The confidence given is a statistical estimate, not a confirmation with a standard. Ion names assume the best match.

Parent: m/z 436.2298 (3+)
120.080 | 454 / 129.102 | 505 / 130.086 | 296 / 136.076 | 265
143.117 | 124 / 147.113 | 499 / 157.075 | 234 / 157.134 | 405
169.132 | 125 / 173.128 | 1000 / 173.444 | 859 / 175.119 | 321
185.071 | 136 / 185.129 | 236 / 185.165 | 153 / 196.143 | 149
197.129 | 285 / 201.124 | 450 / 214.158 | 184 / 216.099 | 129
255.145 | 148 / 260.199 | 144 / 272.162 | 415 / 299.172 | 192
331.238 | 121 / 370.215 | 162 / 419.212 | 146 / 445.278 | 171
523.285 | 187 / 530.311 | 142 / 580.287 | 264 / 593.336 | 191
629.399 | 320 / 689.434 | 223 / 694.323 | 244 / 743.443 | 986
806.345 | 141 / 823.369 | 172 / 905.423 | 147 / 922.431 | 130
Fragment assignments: {"173.128": "a_2", "175.119": "y_1", "201.124": "b_2", "272.162": "b_3", "419.212": "y_3-NH3", "580.287": "y_5", "694.323": "y_6", "806.345": "y_7-NH3", "823.369": "y_7", "905.423": "y_8-NH3", "922.431": "y_8"}
ID: TVAIVENGSW[+3.9949]AR
Estimated confidence: fairly high, 85%
Modified residues: oxidation to kynurenine on W10
Formula: C56H91N17O19
Calculated monoisotopic mass: 1305.6677 Da
Error: -0.1 ppm
Bond coverage: 7 of 11
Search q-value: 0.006
Taxon: Fusobacterium nucleatum
Observed mass: 1305.668 Da
Order not fixed by the main ion series: T1-V2, G8-A11

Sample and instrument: The sample analysed here came from Fusobacterium nucleatum subsp. nucleatum ATCC 23726. Recorded for this sample: strain: ATCC 23726. The digestion used trypsin. Spectra were recorded on Orbitrap Fusion using HCD fragmentation.